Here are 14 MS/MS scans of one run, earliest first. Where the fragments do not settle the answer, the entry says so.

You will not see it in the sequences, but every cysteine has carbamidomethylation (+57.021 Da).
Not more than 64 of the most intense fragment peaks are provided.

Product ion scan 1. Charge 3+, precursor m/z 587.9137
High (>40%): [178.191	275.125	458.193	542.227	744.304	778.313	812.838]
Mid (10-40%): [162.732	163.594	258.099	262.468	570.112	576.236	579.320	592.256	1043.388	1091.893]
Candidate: HHGNLCAGHGECEAGR (confidence 0.90)
Mods: only the fixed ones
Molecular formula: C68H104N28O24S2
Calculated mass: 1760.7220 Da
Error: -1.5 ppm
Matched intensity: 58%
Taxon: Homo sapiens
Precursor neutral mass: 1760.719 Da
Order not fixed by the main ion series: G3-G8, G10-E11, C12-R16
Peak assignments:
778.313 y7
542.227 y15(3+)
275.125 b2
744.304 y14(2+)
812.838 y15(2+)
458.193 y8(2+)
592.256 y5

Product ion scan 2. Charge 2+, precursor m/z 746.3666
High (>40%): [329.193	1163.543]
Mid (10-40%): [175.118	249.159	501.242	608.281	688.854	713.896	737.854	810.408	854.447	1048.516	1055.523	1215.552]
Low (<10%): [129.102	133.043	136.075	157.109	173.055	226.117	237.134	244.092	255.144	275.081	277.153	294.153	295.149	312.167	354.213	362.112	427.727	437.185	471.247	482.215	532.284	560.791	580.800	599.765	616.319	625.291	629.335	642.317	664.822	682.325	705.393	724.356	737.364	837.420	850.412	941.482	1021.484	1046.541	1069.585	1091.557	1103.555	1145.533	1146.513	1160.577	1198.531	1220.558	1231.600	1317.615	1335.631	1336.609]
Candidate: N[+0.9840]GAAGGPRPAPTDGPR (confidence 0.99)
Mods: deamidation on N1
Molecular formula: C61H98N22O22
Calculated mass: 1490.7226 Da
Error: -2.7 ppm
Matched intensity: 62%
Taxon: Homo sapiens
Precursor neutral mass: 1490.719 Da
Order not fixed by the main ion series: A4-G5, P7-R8, P9-A10, P11-T12
Peak assignments:
329.193 y3
1163.543 b13
688.854 y15(2+)
810.408 y8
1048.516 b12
175.118 y1
737.854 parent-NH3(2+)
737.364 parent-H2O(2+)
1160.577 y12-NH3
682.325 b8
255.144 y2-NH3
1103.555 y11-NH3
1220.558 b14
312.167 y3-NH3
244.092 b3
1046.541 y10-NH3
642.317 y6
173.055 b2
850.412 b10
1146.513 b13-NH3
1317.615 b15
532.284 y10(2+)
1145.533 b13-H2O
560.791 y11(2+)
157.109 y1-H2O
625.291 y6-NH3

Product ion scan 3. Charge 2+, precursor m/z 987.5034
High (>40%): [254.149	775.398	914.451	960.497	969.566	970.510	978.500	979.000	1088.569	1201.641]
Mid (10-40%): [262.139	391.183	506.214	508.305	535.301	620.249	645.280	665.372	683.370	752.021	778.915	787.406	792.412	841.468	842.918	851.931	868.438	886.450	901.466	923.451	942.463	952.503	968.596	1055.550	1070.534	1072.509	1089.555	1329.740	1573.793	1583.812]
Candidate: ATVEDEKLQGK[+42.0470]INDEDK (confidence 0.85); alternatively something unlisted (confidence 0.15)
Mods: trimethylation on K11
Molecular formula: C83H140N22O33
Calculated mass: 1972.9953 Da
Error: -1.6 ppm
Matched intensity: 64%
Taxon: Homo sapiens
Precursor neutral mass: 1972.992 Da
Order not fixed by the main ion series: A1-T2, D5-E6, G10-I12
Peak assignments:
979.000 parent-NH3(2+)
1201.641 y10
1088.569 y9
978.500 parent-H2O(2+)
960.497 y8
914.451 b16(2+)
254.149 b3-H2O
1583.812 b14
1573.793 y13
1329.740 y11
851.931 y14(2+)
792.412 b14(2+)
901.466 y15(2+)
787.406 y13(2+)
645.280 b6
886.450 b8
620.249 y5
868.438 b8-H2O
665.372 y11(2+)
391.183 y3
1070.534 y9-H2O
506.214 y4
842.918 y14-H2O(2+)
262.139 y2

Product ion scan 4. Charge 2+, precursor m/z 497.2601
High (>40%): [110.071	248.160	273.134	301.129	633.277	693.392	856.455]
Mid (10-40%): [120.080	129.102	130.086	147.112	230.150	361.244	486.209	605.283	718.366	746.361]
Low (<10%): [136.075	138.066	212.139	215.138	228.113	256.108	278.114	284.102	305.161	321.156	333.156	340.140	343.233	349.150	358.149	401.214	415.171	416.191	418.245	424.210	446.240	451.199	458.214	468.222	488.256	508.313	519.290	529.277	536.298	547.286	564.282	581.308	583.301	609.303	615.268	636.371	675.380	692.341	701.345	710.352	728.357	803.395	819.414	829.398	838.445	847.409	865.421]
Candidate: HYGGAFLTK (confidence 0.99)
Mods: none
Molecular formula: C47H68N12O12
Calculated mass: 992.5080 Da
Error: -2.3 ppm
Matched intensity: 89%
Taxon: Homo sapiens
Precursor neutral mass: 992.506 Da
Order not fixed by the main ion series: none
Peak assignments:
110.071 Imm-H
273.134 a2
693.392 y7
301.129 b2
633.277 b6
856.455 y8
248.160 y2
746.361 b7
147.112 y1
129.102 y1-H2O
486.209 b5
130.086 y1-NH3
718.366 a7
605.283 a6
230.150 y2-H2O
361.244 y3
120.080 Imm-F
333.156 int(GGAF)
488.256 parent-H2O(2+)
829.398 b8-H2O
508.313 y4
847.409 b8
838.445 y8-H2O
340.140 b3-H2O
636.371 y6
136.075 Imm-Y
675.380 y7-H2O
728.357 b7-H2O
349.150 int(YGGA)
458.214 a5
424.210 b8(2+)
358.149 b3
615.268 b6-H2O
819.414 a8
215.138 int(LT)
278.114 int(YGG)
343.233 y3-H2O
415.171 b4

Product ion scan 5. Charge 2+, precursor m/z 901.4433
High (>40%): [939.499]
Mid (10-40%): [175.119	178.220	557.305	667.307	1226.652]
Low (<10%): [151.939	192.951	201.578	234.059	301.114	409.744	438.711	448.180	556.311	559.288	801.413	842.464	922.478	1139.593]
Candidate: DANFQSTVPGGPIGGQTR (confidence 0.90)
Mods: none
Molecular formula: C76H120N24O27
Calculated mass: 1800.8755 Da
Error: -1.9 ppm
Matched intensity: 60%
Taxon: Homo sapiens
Precursor neutral mass: 1800.872 Da
Order not fixed by the main ion series: D1-N3, S6-V8, P9-T17
Peak assignments:
939.499 y10
1226.652 y13
175.119 y1
922.478 y10-NH3
301.114 b3
448.180 b4

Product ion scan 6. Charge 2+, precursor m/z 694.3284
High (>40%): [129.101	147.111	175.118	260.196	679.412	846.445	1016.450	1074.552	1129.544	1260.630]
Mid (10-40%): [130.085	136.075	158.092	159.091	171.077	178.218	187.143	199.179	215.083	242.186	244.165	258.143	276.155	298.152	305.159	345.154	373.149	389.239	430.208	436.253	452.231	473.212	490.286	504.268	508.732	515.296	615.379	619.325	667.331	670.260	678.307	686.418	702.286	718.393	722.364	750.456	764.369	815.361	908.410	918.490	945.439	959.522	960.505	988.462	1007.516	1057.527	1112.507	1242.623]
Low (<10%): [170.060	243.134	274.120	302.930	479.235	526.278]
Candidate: CVAN[-17.0265]NQVETLEK (confidence 0.60); alternatively something unlisted (confidence 0.40)
Precursor neutral mass: 1386.642 Da
Peak assignments:
129.101 y1-H2O
846.445 y7
147.111 y1
130.085 y1-NH3
619.325 y5
490.286 y4
960.505 y8
718.393 y6
258.143 y2-H2O
276.155 y2
1057.527 y9
389.239 y3
670.260 b6
1112.507 b10

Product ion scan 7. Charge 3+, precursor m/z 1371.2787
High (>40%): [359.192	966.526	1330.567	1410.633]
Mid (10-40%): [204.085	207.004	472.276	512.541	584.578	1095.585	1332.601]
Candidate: APTPVSASSEVSPESQEDSETPAEEDSGSEQPPNSVLPDK via the M+1 peak (confidence 0.60); alternatively something unlisted (confidence 0.40)
Precursor neutral mass: 4110.814 Da (M+1 peak)
Peak assignments:
966.526 y9
359.192 y3
472.276 y4

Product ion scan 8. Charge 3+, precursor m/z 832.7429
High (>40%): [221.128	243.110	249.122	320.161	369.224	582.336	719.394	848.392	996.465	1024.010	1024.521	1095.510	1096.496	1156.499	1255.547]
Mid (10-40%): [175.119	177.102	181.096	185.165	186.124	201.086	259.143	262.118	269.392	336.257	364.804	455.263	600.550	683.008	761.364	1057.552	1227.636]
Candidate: TFAEPGPISNNDFLCIHGGVPPR via the M+1 peak (confidence 0.90)
Mods: only the fixed ones
Molecular formula: C111H167N31O33S
Calculated mass: 2494.2063 Da
Matched intensity: 36%
Taxon: Homo sapiens
Precursor neutral mass: 2495.207 Da (M+1 peak)
Order not fixed by the main ion series: T1-F2, P5-I16, G18-V20
Peak assignments:
221.128 a2
249.122 b2
369.224 y3
582.336 y6
1024.010 y19(2+)
320.161 b3
719.394 y7
175.119 y1

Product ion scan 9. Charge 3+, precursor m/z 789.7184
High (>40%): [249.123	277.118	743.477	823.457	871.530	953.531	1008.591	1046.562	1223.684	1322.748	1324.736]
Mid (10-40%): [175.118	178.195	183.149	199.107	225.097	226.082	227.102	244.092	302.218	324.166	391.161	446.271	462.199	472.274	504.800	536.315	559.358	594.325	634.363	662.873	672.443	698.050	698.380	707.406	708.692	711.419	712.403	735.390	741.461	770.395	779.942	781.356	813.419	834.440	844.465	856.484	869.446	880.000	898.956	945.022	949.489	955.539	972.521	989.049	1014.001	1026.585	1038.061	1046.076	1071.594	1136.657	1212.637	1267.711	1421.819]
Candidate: ENPETEEDVGPVVQHIYE[+14.0157]LR (confidence 0.60); alternatively ENPETEEDVGPVVQHIYELR[+14.0157] (confidence 0.15); alternatively something unlisted (confidence 0.25)
Precursor neutral mass: 2366.133 Da
Peak assignments, taking the likeliest candidate:
1324.736 y11
972.521 y7
175.118 y1
1267.711 y10
844.465 y6
662.873 y11(2+)
949.489 y16(2+)
707.406 y5
594.325 y4
708.692 y18(3+)
1071.594 y8
834.440 y14(2+)
712.403 y12(2+)
226.082 b2-H2O
244.092 b2
634.363 y10(2+)
898.956 y15(2+)
1014.001 y17(2+)

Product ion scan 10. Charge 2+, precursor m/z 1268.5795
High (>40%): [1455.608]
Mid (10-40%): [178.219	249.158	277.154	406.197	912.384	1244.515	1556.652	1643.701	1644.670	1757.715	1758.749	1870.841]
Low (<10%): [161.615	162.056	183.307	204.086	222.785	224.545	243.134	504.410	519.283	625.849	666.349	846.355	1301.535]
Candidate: YIELFLNSTPGGGSGMGGSGMGGYGR[+14.0157] (confidence 0.35); alternatively something unlisted (confidence 0.65)
Precursor neutral mass: 2535.144 Da
Peak assignments:
1455.608 y17
1757.715 y20
406.197 b3
1643.701 y19
1556.652 y18
249.158 a2
277.154 b2
1244.515 y14
519.283 b4
666.349 b5
1301.535 y15
243.134 int(IE)

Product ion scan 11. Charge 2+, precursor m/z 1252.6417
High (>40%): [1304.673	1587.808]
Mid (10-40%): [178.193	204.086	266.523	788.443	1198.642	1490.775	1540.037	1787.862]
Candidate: FVSQIAAAEPWPENATLYQQLK (confidence 0.60); alternatively something unlisted (confidence 0.40)
Precursor neutral mass: 2503.269 Da
Peak assignments:
1587.808 y13
1304.673 y11
1787.862 y15
788.443 b8
1490.775 y12

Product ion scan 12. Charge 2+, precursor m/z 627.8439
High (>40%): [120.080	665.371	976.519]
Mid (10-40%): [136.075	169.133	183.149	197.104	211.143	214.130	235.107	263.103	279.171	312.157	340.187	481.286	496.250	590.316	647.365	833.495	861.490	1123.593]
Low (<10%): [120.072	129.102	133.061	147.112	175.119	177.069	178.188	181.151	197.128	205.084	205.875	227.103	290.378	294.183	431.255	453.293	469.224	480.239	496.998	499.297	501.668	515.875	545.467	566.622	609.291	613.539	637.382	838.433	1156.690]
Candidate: GRPGLPSPVDFL (confidence 0.99)
Mods: none
Molecular formula: C58H91N15O16
Calculated mass: 1253.6768 Da
Error: -2.8 ppm
Matched intensity: 69%
Taxon: Homo sapiens
Precursor neutral mass: 1253.673 Da
Order not fixed by the main ion series: G1-R2, P3-L5, P6-S7, P8-V9
Peak assignments:
976.519 b10
120.080 Imm-F
665.371 b7
481.286 b5
235.107 int(DF-CO)
279.171 y2
312.157 int(PVD)
833.495 a9
861.490 b9
183.149 int(LP-CO)
263.103 int(DF)
211.143 int(LP)
214.130 b2
590.316 y5
1123.593 b11
197.104 b2-NH3
647.365 b7-H2O
169.133 int(PV-CO)
453.293 a5
197.128 int(PV)
431.255 b9(2+)

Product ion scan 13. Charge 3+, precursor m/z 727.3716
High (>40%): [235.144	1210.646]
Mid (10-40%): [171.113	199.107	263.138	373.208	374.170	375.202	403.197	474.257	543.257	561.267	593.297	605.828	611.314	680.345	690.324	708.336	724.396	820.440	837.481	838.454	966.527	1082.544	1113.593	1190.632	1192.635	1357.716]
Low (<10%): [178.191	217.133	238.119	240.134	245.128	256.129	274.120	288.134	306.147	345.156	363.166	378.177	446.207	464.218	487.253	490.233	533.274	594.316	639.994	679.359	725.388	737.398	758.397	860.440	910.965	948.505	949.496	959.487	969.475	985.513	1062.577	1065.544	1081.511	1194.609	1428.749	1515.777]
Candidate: YVPTGFSAFPFELLHTPEK (confidence 0.99)
Mods: none
Molecular formula: C106H150N22O28
Calculated mass: 2179.0990 Da
Error: -2.8 ppm
Matched intensity: 70%
Taxon: Homo sapiens
Precursor neutral mass: 2179.093 Da
Order not fixed by the main ion series: Y1-V2, G5-F6, P17-K19
Peak assignments:
235.144 a2
1210.646 y10
373.208 y3
171.113 int(PT-CO)
605.828 y10(2+)
199.107 int(PT)
611.314 y5
1192.635 y10-H2O
1113.593 y9
474.257 y4
263.138 b2
1357.716 y11
561.267 int(PTGFSA)
966.527 y8
837.481 y7
724.396 y6
403.197 int(PTGF)
374.170 int(PFE)
593.297 y5-H2O
959.487 y17(2+)
238.119 int(PTG-H2O)
256.129 int(PTG)
639.994 y17(3+)
737.398 int(PFELLH)
1428.749 y12
860.440 y15(2+)
949.496 y8-NH3
245.128 b2-H2O
1515.777 y13
758.397 y13(2+)
948.505 y8-H2O
679.359 y11(2+)
910.965 y16(2+)
487.253 int(PFEL)
288.134 int(TGF-H2O)
363.166 int(GFSA)
306.147 int(TGF)

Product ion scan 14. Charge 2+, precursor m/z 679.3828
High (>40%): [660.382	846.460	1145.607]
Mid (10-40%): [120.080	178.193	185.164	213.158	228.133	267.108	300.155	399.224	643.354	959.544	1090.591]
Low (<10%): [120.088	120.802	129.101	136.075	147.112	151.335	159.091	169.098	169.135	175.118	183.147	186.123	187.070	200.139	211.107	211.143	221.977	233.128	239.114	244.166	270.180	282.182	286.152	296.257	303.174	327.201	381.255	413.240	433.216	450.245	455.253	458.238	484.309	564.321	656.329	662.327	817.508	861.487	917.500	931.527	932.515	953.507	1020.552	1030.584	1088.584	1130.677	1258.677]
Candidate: VLGELWPLFGGR[+14.0157] (confidence 0.55); alternatively something unlisted (confidence 0.45)
Precursor neutral mass: 1356.751 Da
Peak assignments:
660.382 y6
1145.607 y10
846.460 y7
185.164 a2
959.544 y8
300.155 int(LGE)
213.158 b2
399.224 b4
120.080 Imm-F
643.354 y6-NH3
270.180 b3
413.240 int(LGEL)
187.070 int(GE)
159.091 Imm-W
303.174 y3
211.143 int(PL)
1088.584 y9
1258.677 y11
183.147 int(PL-CO)
286.152 y3-NH3
433.216 y4-NH3
450.245 y4

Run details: The biological source of the sample is Homo sapiens. The sample: material: retinal pigment epithelium, organelle-enriched fraction; clinical group: early AMD (Minnesota Grading System stage 2). The sample was digested using trypsin. Instrument: Orbitrap Fusion Lumos.